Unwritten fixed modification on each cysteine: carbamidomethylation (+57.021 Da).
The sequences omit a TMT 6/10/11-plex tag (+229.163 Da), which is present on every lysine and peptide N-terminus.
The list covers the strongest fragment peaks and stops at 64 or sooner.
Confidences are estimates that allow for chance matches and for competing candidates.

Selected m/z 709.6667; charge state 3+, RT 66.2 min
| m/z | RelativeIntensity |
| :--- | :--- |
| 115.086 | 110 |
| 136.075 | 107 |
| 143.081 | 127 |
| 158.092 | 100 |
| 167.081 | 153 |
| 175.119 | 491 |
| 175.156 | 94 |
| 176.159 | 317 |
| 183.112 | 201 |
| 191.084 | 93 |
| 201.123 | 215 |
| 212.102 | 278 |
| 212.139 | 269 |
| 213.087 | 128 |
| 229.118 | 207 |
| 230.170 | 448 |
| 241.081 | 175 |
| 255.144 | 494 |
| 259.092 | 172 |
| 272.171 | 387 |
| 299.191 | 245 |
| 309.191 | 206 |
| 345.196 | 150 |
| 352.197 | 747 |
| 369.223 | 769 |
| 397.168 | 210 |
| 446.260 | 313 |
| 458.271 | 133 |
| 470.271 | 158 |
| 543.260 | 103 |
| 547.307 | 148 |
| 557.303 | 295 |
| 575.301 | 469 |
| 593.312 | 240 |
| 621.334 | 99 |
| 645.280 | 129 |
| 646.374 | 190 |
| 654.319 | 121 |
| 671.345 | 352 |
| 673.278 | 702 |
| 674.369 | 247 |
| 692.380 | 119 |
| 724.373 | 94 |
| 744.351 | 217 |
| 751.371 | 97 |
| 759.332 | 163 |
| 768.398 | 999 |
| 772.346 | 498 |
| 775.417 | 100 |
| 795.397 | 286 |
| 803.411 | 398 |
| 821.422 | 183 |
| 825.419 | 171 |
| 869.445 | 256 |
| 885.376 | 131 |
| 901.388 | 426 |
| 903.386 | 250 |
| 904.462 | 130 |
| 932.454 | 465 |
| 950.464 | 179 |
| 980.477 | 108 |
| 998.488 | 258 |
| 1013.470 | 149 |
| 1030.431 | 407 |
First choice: S(+79.97)FEVEEVETPNSTPPR
Probability: 99%
PTMs: phosphorylation on S1
Share of listed intensity explained: 70%
Bond coverage: 14 of 15
Order taken from the database: F2-E3
Peak identities:
- 158.092: y1-NH3
- 175.119: y1
- 201.123: internal-EV-CO
- 212.102: internal-PN
- 229.118: internal-EV
- 230.170: whole tag
- 241.081: internal-EE-H2O
- 255.144: y2-NH3
- 259.092: internal-EE
- 272.171: y2
- 352.197: y3-NH3
- 369.223: y3
- 397.168: b1
- 446.260: b2-H3PO4
- 470.271: y4
- 557.303: y5
- 575.301: b3-H3PO4
- 645.280: a3
- 654.319: y6-NH3
- 671.345: y6
- 673.278: b3
- 674.369: b4-H3PO4
- 744.351: a4
- 751.371: y7-NH3
- 768.398: y7
- 772.346: b4
- 803.411: b5-H3PO4
- 869.445: y8
- 901.388: b5
- 932.454: b6-H3PO4
- 980.477: y9-H2O
- 998.488: y9
- 1030.431: b6

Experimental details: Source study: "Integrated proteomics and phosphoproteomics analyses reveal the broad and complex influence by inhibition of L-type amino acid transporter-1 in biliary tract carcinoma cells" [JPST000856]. Sample species: Homo sapiens. Conditions of this sample: strain: KKU-213; material: biliary tract cancer cells; extract: IMAC phosphopeptide enrichment. The protease used was trypsin. Spectra were acquired on Q Exactive.